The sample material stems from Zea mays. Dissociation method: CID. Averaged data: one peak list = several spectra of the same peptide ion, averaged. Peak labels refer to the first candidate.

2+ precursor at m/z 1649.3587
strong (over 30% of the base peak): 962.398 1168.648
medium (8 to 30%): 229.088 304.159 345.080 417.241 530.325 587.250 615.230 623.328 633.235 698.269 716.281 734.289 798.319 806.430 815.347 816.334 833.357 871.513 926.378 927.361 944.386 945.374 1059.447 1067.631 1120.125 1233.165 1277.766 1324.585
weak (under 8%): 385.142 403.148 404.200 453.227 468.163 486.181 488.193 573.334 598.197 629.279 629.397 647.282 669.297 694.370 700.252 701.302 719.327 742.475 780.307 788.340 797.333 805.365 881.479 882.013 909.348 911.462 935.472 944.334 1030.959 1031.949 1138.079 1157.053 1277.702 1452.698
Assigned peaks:
* 229.088 = b2
* 304.159 = y2
* 385.142 = b4-H2O
* 403.148 = b4
* 417.241 = y3
* 486.181 = b5-H2O
* 530.325 = y4
* 573.334 = PPPAPL internal
* 615.230 = b6-H2O
* 629.397 = y5
* 633.235 = b6
* 716.281 = b7-H2O
* 734.289 = b7
* 742.475 = y6
* 805.365 = a8
* 815.347 = b8-H2O
* 816.334 = b8-NH3
* 833.357 = b8
* 871.513 = y7
* 944.386 = b9-H2O
* 945.374 = b9-NH3
* 962.398 = b9
* 1059.447 = b10
* 1067.631 = y9
* 1120.125 = y20 2+
* 1168.648 = y21 2+
* 1233.165 = y22 2+
* 1277.766 = y11
* 1324.585 = b13
Match: NNSSTETVEPPPAPLEVEEPLPVEIVLLER, probability 99%
Formula: C146H237N35O51
Theoretical neutral mass: 3296.7028 Da
Bonds covered: 16 of 29